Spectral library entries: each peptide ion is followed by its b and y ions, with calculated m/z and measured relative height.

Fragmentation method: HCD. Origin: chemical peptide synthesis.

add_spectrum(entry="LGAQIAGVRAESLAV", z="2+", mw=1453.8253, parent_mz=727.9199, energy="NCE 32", x=[118.086, 171.113, 189.123, 242.150, 302.207, 370.208, 433.764, 469.283, 483.293, 533.804, 554.330, 577.320, 611.351, 633.862, 669.380, 710.420, 745.420, 844.489, 866.521, 901.510, 937.558, 972.547, 1066.600, 1085.631, 1153.632, 1213.690, 1266.716, 1284.727, 1337.754, 1341.749], intensity=[10, 26, 28, 26, 1, 64, 1, 2, 15, 4, 6, 13, 5, 2, 1, 2, 13, 7, 4, 52, 2, 100, 9, 42, 16, 7, 10, 2, 4, 5], label=["y1", "b2", "y2", "b3", "y3", "b4", "b9^2", "b10^2", "b5", "b11^2", "b6", "b12^2", "b7", "b13^2", "b14^2", "b8", "y7", "y8", "b9", "y9", "b10", "y10", "b11", "y11", "b12", "y12", "b13", "y13", "b14", "y14"])

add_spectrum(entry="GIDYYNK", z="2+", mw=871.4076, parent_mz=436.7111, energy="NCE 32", x=[147.113, 171.113, 261.156, 286.140, 408.200, 424.219, 587.282, 702.309], intensity=[20, 47, 92, 11, 1, 52, 39, 100], label=["y1", "b2", "y2", "b3", "y6^2", "y3", "y4", "y5"])

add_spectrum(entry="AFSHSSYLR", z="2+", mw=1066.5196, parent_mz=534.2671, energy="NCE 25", x=[175.119, 219.113, 288.203, 306.145, 381.698, 425.214, 443.204, 447.211, 451.266, 498.749, 530.236, 538.298, 617.268, 625.330, 762.389, 780.331, 849.421, 893.415], intensity=[8, 16, 2, 6, 47, 100, 10, 4, 3, 26, 7, 14, 1, 43, 19, 3, 39, 6], label=["y1", "b2", "y2", "b3", "y6^2", "y7^2", "b4", "b8^2", "y3", "y8^2", "b5", "y4", "b6", "y5", "y6", "b7", "y7", "b8"])

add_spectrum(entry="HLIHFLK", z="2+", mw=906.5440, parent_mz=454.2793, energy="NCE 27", x=[147.113, 251.150, 260.197, 324.684, 364.234, 381.227, 407.265, 501.293, 544.324, 648.362, 657.408, 761.446, 770.492], intensity=[85, 100, 55, 69, 24, 22, 32, 54, 28, 68, 98, 52, 59], label=["y1", "b2", "y2", "b5^2", "b3", "b6^2", "y3", "b4", "y4", "b5", "y5", "b6", "y6"])

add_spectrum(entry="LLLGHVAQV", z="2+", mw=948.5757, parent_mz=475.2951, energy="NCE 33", x=[118.086, 227.175, 246.145, 317.182, 317.208, 340.259, 352.726, 397.281, 416.250, 534.340, 553.309, 610.331, 633.408, 704.445, 723.415, 832.504, 836.499], intensity=[41, 100, 14, 2, 2, 2, 2, 1, 4, 29, 21, 31, 34, 41, 82, 14, 22], label=["y1", "b2", "y2", "y3", "b6^2", "b3", "b7^2", "b4", "y4", "b5", "y5", "y6", "b6", "b7", "y7", "b8", "y8"])

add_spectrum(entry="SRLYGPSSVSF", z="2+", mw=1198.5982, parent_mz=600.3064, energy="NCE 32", x=[166.086, 244.140, 253.118, 337.685, 352.187, 357.224, 381.201, 424.717, 517.767, 520.288, 577.309, 674.362, 680.325, 761.394, 848.426, 947.495, 1034.526], intensity=[74, 4, 100, 8, 2, 4, 3, 6, 9, 18, 27, 1, 2, 19, 85, 76, 26], label=["y1", "b2", "y2", "b6^2", "y3", "b3", "b7^2", "b8^2", "b10^2", "b4", "b5", "b6", "y7", "b7", "b8", "b9", "b10"])

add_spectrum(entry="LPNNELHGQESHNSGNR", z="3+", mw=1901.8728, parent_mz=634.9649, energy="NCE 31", x=[175.119, 211.144, 342.662, 386.178, 433.215, 450.700, 543.240, 547.258, 568.273, 611.769, 668.311, 684.317, 732.832, 771.349, 789.854, 846.875, 895.402, 900.392, 1028.450, 1085.472, 1222.531], intensity=[10, 13, 19, 19, 23, 6, 45, 55, 19, 84, 45, 19, 13, 29, 52, 100, 71, 19, 10, 35, 19], label=["y1", "b2", "y6^2", "y7^2", "y4", "y8^2", "y10^2", "y5", "b5", "y11^2", "y12^2", "y6", "y13^2", "y7", "y14^2", "y15^2", "y16^2", "y8", "y9", "y10", "y11"])